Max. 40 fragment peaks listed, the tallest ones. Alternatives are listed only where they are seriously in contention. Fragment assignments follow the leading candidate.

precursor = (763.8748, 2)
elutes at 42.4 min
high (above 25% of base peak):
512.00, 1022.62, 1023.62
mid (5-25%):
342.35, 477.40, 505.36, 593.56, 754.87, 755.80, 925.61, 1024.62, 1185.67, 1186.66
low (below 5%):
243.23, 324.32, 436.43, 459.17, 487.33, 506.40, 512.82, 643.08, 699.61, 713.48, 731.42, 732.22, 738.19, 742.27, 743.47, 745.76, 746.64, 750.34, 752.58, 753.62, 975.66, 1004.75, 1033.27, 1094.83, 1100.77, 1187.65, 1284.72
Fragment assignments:
ion	m/z
b2	243.23
b3-H2O	324.32
b3	342.35
y4	436.43
a4	477.40
b4-H2O	487.33
b4	505.36
b4 iso1	506.40
y9++	512.00
y10++	593.56
y11++	643.08
y6	713.48
precursor-H2O++	754.87
y8	925.61
y9	1022.62
y9 iso1	1023.62
y10	1185.67
y10 iso1	1186.66
y11	1284.72
Potential peptides:
* ELVYPPDYNPEGK[Label:13C(6)] [very high, 99%]
Modifications: a heavy SILAC label on K13
Chemical formula: C64[13C]6H101N15O23
Calculated mass: 1525.7396 Da
Error: -3.0 ppm
Matched intensity: 82%
Backbone bonds with an ion: 6 of 12
Source protein: X-ray repair cross-complementing protein 6 (XRCC6, P12956)
Residues: 527-539
Stretches of unproven order: E1-L2, P6-D7, Y8-N9, P10-K13

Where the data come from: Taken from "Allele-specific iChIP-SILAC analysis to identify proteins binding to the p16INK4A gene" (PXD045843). The sample was prepared from Homo sapiens. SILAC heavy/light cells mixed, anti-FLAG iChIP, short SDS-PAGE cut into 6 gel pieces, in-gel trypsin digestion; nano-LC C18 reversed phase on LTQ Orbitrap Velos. The sample: strain: HCT116; material: cells; treatment: anti-FLAG immunoprecipitation (iChIP of p16INK4A locus). enzyme=trypsin. Peptides were fragmented with CID and the spectra were recorded on LTQ Orbitrap Velos. Fragments were measured at unit resolution, so match them within 0.5 m/z.